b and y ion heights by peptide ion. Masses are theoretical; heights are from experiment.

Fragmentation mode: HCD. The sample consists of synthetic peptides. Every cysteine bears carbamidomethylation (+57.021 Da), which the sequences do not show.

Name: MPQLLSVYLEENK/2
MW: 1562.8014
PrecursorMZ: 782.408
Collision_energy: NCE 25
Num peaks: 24
147.113 60 y1+
229.101 80 b2+
261.156 120 y2+
357.159 200 b3+
390.198 70 y3+
470.243 300 b4+
519.241 90 y4+
583.327 330 b5+
632.325 170 y5+
668.361 70 y11++
670.359 70 b6+
716.888 999 y12++
769.428 40 b7+
795.388 320 y6+
894.457 170 y7+
932.491 40 b8+
981.489 729 y8+
1045.575 40 b9+
1094.573 549 y9+
1174.618 40 b10+
1207.657 280 y10+
1303.660 50 b11+
1335.715 170 y11+
1432.768 60 y12+

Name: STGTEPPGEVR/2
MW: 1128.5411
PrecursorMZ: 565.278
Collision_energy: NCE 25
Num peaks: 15
189.087 100 b2+
246.108 10 b3+
274.187 30 y2+
279.156 10 y5++
327.682 200 y6++
347.156 70 b4+
460.251 10 y4+
471.238 30 y9++
476.199 150 b5+
521.762 20 y10++
557.304 80 y5+
654.357 999 y6+
783.400 150 y7+
884.447 30 y8+
941.469 180 y9+

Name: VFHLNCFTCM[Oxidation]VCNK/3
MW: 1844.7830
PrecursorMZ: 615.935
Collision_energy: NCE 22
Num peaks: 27
147.113 128 y1+
247.144 21 b2+
261.156 202 y2+
334.149 53 y5++
384.203 106 b3+
386.184 202 b6++
414.164 468 y6++
421.186 425 y3+
459.718 138 b7++
464.688 383 y7++
510.242 510 b8++
520.255 340 y4+
538.222 42 y8++
590.257 138 b9++
611.330 106 b5+
663.775 170 b10++
667.290 542 y5+
713.309 191 b11++
771.361 457 b6+
800.330 53 y12++
827.321 999 y6+
873.865 32 y13++
918.429 276 b7+
928.369 829 y7+
1019.477 223 b8+
1075.437 53 y8+
1179.507 32 b9+

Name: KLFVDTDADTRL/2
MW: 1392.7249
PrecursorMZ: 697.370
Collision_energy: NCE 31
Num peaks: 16
242.186 140 b2+
389.255 999 b3+
488.323 110 b4+
504.278 50 y4+
575.315 220 y5+
603.350 90 b5+
631.822 30 b11++
690.342 100 y6+
704.398 20 b6+
791.389 350 y7+
819.425 50 b7+
890.462 10 b8+
906.416 639 y8+
1005.489 679 b9+
1152.553 879 y10+
1265.637 320 y11+

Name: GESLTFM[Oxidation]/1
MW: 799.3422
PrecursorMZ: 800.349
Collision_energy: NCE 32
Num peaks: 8
166.053 999 y1+
187.071 150 b2+
274.103 270 b3+
313.122 959 y2+
387.187 30 b4+
414.169 300 y3+
488.235 130 b5+
527.253 40 y4+

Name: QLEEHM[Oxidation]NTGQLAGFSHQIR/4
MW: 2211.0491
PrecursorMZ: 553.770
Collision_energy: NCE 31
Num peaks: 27
175.119 160 y1+
242.150 110 b2+
277.164 210 y4++
288.203 140 y2+
320.680 250 y5++
371.193 20 b3+
394.214 200 y6++
416.262 290 y3+
422.725 569 y7++
458.243 999 y8++
514.785 519 y9++
528.724 100 b9++
553.320 400 y4+
571.614 60 y15+++
578.815 60 y10++
592.754 40 b10++
607.325 310 y11++
637.294 20 b5+
640.353 589 y5+
657.643 60 y17+++
657.849 90 y12++
714.871 60 y13++
787.421 180 y6+
844.442 789 y7+
915.480 500 y8+
1028.564 120 y9+
1056.442 20 b9+

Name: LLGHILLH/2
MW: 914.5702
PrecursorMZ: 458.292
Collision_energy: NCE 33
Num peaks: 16
156.077 999 y1+
227.175 90 b2+
269.161 150 y2+
284.197 30 b3+
316.698 220 y5++
345.208 300 y6++
382.245 150 y3+
401.750 250 y7++
421.256 430 b4+
495.329 190 y4+
534.340 390 b5+
632.388 30 y5+
647.424 190 b6+
689.409 250 y6+
760.508 30 b7+
802.493 60 y7+